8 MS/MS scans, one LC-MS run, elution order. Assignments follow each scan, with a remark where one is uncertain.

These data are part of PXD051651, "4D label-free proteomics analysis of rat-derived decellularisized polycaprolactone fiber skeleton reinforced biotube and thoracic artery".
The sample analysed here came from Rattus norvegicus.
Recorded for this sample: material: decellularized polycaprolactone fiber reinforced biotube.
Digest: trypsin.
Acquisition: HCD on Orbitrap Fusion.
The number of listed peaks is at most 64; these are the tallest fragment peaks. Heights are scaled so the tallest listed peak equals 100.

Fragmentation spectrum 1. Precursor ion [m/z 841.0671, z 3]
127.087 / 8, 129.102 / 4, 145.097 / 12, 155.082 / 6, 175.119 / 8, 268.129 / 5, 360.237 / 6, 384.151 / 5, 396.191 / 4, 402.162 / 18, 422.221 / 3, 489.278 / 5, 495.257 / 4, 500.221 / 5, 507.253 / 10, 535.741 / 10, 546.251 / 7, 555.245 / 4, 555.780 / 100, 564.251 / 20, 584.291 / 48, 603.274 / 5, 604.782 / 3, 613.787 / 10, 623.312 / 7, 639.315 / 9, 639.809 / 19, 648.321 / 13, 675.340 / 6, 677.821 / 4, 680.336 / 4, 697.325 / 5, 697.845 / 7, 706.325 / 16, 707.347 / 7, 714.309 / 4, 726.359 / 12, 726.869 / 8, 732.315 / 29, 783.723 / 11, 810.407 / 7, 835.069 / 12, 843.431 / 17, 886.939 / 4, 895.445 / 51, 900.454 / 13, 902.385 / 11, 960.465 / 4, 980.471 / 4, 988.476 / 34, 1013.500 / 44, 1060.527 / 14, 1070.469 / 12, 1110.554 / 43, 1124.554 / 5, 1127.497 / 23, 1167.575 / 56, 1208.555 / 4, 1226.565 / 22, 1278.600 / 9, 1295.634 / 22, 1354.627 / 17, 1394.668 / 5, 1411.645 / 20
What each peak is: nothing assigned
Ranking: unassigned

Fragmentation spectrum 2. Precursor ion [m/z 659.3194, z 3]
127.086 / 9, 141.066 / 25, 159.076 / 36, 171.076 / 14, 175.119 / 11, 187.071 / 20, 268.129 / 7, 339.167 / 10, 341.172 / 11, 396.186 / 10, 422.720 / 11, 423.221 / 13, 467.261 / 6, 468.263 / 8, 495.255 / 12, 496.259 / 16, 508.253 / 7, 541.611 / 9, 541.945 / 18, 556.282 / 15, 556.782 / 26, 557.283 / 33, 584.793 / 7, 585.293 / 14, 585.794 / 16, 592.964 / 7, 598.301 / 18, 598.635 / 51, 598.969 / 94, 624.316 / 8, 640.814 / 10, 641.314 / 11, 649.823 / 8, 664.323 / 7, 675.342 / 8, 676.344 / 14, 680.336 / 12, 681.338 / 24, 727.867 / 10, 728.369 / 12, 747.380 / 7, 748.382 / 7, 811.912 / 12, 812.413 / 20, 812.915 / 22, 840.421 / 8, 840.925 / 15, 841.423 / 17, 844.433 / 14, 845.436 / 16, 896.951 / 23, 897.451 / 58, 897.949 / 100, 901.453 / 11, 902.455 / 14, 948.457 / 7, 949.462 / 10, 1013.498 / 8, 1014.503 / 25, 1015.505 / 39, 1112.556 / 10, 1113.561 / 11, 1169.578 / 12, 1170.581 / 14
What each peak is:
175.119	y1 +R
675.342	y6
1013.498	y10
187.071	b2 +GE
728.369	y7-H2O
159.076	a2
Ranking:
#1 GEP(+15.99)GPAGVQGPP(+15.99)GPAGEEGKR	30%

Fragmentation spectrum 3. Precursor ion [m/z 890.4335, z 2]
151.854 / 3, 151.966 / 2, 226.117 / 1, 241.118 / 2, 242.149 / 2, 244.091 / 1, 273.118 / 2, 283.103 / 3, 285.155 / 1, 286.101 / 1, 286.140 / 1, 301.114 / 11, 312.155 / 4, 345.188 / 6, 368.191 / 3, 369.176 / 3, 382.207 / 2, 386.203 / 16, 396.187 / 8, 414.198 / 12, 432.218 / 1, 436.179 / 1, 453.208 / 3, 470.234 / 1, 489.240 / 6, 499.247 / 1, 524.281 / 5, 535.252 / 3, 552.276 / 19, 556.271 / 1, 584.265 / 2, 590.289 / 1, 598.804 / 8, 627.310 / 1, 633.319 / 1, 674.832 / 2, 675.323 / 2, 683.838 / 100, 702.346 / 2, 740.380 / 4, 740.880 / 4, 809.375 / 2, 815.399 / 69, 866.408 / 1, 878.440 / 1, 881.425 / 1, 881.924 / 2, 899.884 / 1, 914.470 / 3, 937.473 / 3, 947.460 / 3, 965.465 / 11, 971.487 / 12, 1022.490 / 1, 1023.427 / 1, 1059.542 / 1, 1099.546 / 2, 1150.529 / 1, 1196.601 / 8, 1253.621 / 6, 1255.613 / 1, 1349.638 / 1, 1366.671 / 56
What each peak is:
345.188	y3 +P(+15.99)GR
432.218	y4 +S
489.240	y5 +G
702.346	y8 +GGV
815.399	y9 +P(+15.99)
914.470	y10 +V
971.487	y11 +G
1099.546	y12 +Q
1196.601	y13 +P
598.804	y13++
1253.621	y14 +G
627.310	y14++
1366.671	y15 +P(+15.99)
683.838	y15++
740.380	y16++ +L
244.091	b3 +GDA
301.114	b4 +G
414.198	b5 +L
584.265	b7 +P(+15.99)G
809.375	b9 +PQ
866.408	b10 +G
965.465	b11 +V
590.289	y13-NH3++
1349.638	y15-NH3
674.832	y15-H2O++
675.323	y15-NH3++
283.103	b4-H2O
396.187	b5-H2O
947.460	b11-H2O
273.118	a4
386.203	a5
556.271	a7
937.473	a11
881.425	prec-H2O++
881.924	prec-NH3++
226.117	PQ internal
242.149	AGL internal
285.155	QGV internal
382.207	PQGV internal
453.208	P(+15.99)GPQG internal
552.276	P(+15.99)GPQGV internal
740.880	y16++ isotope
Ranking:
#1 GDAGLP(+15.99)GPQGVP(+15.99)GGVGSP(+15.99)GR	75%

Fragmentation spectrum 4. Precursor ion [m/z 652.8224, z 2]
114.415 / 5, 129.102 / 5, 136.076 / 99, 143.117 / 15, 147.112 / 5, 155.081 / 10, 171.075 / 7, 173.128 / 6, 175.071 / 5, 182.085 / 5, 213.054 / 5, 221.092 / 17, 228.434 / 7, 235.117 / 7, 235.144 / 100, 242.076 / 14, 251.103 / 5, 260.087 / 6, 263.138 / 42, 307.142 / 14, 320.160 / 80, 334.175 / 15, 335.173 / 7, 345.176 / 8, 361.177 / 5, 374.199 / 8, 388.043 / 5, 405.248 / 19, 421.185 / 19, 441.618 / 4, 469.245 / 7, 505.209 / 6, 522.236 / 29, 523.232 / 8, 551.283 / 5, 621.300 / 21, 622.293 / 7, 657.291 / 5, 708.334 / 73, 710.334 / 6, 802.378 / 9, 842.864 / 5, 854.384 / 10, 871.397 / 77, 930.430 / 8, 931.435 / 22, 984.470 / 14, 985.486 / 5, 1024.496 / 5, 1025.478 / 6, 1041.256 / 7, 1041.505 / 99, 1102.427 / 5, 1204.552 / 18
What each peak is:
147.112	y1 +K
307.142	y2 +C(+57.02)
421.185	y3 +N
522.236	y4 +T
621.300	y5 +V
708.334	y6 +S
871.397	y7 +Y
984.470	y8 +L
1041.505	y9 +G
1204.552	y10 +Y
263.138	b2 +VY
320.160	b3 +G
129.102	y1-H2O
505.209	y4-NH3
235.144	a2
221.092	YG internal
251.103	YS internal
334.175	YGL internal
136.076	imm(Y)
Ranking:
#1 VYGLYSVTNC(+57.02)K as its M+1 isotope	99%

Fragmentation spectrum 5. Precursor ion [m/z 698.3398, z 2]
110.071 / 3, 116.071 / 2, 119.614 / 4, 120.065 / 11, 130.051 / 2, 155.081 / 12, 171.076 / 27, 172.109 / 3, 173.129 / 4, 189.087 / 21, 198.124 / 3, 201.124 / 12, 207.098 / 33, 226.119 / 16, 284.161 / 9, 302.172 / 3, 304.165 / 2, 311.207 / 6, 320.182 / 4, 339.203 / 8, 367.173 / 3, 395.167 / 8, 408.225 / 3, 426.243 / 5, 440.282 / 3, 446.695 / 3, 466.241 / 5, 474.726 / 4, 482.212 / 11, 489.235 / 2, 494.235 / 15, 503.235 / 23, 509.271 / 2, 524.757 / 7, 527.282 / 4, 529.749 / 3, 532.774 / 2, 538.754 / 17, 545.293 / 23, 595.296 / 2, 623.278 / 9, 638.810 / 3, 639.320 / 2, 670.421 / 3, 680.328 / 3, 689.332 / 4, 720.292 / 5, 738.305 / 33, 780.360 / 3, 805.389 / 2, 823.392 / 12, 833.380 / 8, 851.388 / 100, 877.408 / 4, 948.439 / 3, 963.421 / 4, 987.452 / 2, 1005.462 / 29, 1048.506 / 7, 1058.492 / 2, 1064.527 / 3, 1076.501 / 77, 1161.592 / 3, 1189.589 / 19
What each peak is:
120.065	y1 +T
207.098	y2 +S
320.182	y3 +L
545.293	y6 +PGA
395.167	b4
494.235	b5 +V
623.278	b6 +E
738.305	b7 +D
851.388	b8 +L
948.439	b9 +P
474.726	b9++
1005.462	b10 +G
503.235	b10++
1076.501	b11 +A
538.754	b11++
1189.589	b12 +L
595.296	b12++
638.810	b13++ +S
189.087	y2-H2O
302.172	y3-H2O
527.282	y6-H2O
720.292	b7-H2O
833.380	b8-H2O
987.452	b10-H2O
1058.492	b11-H2O
529.749	b11-H2O++
367.173	a4
466.241	a5
823.392	a8
1048.506	a11
1161.592	a12
689.332	prec-H2O++
155.081	PG internal
173.129	LS-CO internal
201.124	LS internal
226.119	PGA internal
339.203	LPGA internal
110.071	imm(H)
Ranking:
#1 AADHVEDLPGALST	99%
Precursor error: -2.0 ppm

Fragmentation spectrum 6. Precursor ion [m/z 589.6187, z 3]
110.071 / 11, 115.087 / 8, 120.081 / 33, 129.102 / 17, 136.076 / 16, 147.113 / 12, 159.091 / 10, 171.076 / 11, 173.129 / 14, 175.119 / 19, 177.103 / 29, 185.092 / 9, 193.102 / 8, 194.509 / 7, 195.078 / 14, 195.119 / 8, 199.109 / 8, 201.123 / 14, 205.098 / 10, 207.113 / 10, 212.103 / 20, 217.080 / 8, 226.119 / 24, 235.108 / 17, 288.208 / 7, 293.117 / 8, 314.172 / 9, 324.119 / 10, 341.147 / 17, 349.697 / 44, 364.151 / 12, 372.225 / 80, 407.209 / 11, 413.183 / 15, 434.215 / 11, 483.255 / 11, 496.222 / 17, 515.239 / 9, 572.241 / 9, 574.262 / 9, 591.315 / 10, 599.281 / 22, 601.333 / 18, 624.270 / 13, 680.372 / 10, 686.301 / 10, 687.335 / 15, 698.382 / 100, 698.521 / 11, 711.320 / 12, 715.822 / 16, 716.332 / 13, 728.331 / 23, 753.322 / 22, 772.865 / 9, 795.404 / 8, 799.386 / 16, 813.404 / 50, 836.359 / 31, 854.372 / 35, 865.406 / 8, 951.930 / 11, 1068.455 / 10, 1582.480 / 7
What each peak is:
147.113	y1 +K
372.225	y3 +PQ
601.333	y5 +TQ
698.382	y6 +P
349.697	y6++
813.404	y7 +D
407.209	y7++
212.103	b2 +NP
341.147	b3 +E
624.270	b5 +PW
753.322	b6 +E
854.372	b7 +T
1068.455	b9 +VD
129.102	y1-H2O
483.255	y4-NH3
680.372	y6-H2O
795.404	y7-H2O
195.078	b2-NH3
324.119	b3-NH3
836.359	b7-H2O
173.129	TV-CO internal
199.109	PT internal
201.123	TV internal
226.119	QP internal
413.183	EPW internal
159.091	imm(W)
Ranking:
#1 NPEPWETVDPTQPQK as its M+1 isotope	95%
From protein: Normal mucosa of esophagus-specific gene 1 protein (Nmes1, Q5RK28) | Species: Rattus norvegicus

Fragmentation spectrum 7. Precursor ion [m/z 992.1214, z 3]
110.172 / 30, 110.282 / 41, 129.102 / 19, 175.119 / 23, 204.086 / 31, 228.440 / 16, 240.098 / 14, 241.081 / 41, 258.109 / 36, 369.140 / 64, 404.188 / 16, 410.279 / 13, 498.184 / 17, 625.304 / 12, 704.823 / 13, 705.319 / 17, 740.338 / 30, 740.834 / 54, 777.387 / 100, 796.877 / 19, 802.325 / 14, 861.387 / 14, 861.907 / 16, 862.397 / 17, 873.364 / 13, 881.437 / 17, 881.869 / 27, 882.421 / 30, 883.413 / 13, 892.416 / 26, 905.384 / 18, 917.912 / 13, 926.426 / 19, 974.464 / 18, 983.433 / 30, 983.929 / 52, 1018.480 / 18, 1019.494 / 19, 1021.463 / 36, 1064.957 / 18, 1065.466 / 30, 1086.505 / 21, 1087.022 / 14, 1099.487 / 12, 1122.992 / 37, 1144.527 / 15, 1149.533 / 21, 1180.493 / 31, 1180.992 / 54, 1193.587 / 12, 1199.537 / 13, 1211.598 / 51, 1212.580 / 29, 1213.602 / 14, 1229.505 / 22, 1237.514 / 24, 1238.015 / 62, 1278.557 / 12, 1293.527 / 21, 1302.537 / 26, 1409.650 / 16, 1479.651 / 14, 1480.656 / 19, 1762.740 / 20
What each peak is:
175.119	y1 +R
404.188	y3 +ND
777.387	y6 +PYL
892.416	y7 +D
1021.463	y8 +E
1149.533	y9 +Q
1278.557	y10 +E
1762.740	y14
881.869	y14++
1086.505	y18++
802.325	b8
1211.598	b12
873.364	y14-NH3++
1199.537	y20-NH3++
1193.587	b12-H2O
410.279	PAKI internal
Ranking:
#1 GDGTDLQDPAKIPEEEEQEDPYLNDR as its M+1 isotope	90%
From protein: Fibulin-1 (Fbln1, D3ZQ25) | Species: Rattus norvegicus

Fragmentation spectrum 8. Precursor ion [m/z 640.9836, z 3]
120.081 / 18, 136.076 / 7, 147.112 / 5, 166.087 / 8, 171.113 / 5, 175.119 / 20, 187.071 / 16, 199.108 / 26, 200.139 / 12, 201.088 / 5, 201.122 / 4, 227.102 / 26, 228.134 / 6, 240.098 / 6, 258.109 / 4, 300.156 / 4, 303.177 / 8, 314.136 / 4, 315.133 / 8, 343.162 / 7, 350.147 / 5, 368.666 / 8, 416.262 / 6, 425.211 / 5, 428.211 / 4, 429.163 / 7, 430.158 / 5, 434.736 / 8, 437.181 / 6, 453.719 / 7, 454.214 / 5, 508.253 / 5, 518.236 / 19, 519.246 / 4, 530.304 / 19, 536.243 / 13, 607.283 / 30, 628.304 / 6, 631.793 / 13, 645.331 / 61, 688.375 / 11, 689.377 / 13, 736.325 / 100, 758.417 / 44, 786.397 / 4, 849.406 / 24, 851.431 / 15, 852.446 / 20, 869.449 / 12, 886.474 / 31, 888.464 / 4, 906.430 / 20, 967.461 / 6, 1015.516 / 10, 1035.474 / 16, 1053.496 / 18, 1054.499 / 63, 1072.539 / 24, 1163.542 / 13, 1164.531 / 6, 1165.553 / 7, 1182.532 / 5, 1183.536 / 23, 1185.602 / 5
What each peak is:
175.119	y1 +R
303.177	y2 +Q
416.262	y3 +L
530.304	y4 +N
645.331	y5 +D
758.417	y6 +I
886.474	y7 +Q
1015.516	y8 +E
1072.539	y9 +G
786.397	y14++
350.147	b3 +(+26.02)-HAD
437.181	b4 +S
536.243	b5 +V
607.283	b6 +A
736.325	b7 +E
368.666	b7++
849.406	b8 +L
425.211	b8++
906.430	b9 +G
453.719	b9++
1035.474	b10 +E
518.236	b10++
1163.542	b11 +Q
628.304	y5-NH3
869.449	y7-NH3
434.736	y7-H2O++
508.253	a5
171.113	VA internal
187.071	AD internal
200.139	NL-CO internal
201.088	AE internal
228.134	NL internal
240.098	EQ-H2O internal
258.109	EQ internal
300.156	VAE internal
343.162	IDN internal
428.211	LGEQ internal
Ranking:
#1 (+26.02)-HADSVAELGEQIDNLQR	60%